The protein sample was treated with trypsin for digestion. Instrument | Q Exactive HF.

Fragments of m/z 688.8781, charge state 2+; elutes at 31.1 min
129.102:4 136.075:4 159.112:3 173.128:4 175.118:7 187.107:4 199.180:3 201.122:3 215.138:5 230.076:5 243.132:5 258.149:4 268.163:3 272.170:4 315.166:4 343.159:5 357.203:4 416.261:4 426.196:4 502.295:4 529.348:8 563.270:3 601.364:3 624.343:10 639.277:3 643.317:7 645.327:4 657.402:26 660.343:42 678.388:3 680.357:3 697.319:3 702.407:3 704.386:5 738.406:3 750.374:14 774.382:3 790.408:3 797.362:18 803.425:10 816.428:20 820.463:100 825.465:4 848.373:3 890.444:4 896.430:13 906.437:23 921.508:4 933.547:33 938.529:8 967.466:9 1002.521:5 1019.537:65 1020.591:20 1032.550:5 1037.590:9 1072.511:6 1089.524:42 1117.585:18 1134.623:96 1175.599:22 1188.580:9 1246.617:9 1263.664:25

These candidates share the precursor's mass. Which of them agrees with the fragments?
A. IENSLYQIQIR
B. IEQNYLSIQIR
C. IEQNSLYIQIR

IENSLYQIQIR, choice A. Looking at matched b and y ions, we get 10 for A, 6 for B and 6 for C.

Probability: 99%
Assigned peaks: {"136.075": "imm. Y", "173.128": "internal SL-CO", "175.118": "y1", "201.122": "internal SL", "215.138": "a2", "243.132": "b2", "315.166": "internal NSL", "416.261": "y3", "426.196": "b4-H2O", "529.348": "y4", "657.402": "y5", "820.463": "y6", "933.547": "y7", "1020.591": "y8", "1117.585": "y9-NH3", "1134.623": "y9", "1263.664": "y10"}